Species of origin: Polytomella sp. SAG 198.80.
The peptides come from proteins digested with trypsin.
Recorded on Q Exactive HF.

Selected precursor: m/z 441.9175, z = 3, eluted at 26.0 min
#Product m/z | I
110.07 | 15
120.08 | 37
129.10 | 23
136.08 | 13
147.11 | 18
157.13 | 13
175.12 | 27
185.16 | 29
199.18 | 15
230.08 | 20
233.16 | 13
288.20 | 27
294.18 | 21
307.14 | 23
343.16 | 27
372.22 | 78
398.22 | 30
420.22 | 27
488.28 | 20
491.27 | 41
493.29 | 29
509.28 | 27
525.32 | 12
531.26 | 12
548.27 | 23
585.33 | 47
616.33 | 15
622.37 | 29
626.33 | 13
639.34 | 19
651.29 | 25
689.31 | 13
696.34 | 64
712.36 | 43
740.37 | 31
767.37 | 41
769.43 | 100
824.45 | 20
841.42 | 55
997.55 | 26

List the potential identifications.
VLNDIFIHPQK 0.99

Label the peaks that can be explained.
imm. H (110.07), imm. F (120.08), y1-H2O (129.10), y1 (147.11), a2 (185.16), int. LND (343.16), y3 (372.22), int. FIH (398.22), y4-H2O (491.27), y4 (509.28), y5 (622.37), y6 (769.43), y8 (997.55)

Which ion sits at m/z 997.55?
Assignment for m/z 997.55: y8, i.e. the last 8 residues (DIFIHPQK), charge 1+.

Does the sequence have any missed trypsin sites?
No, none.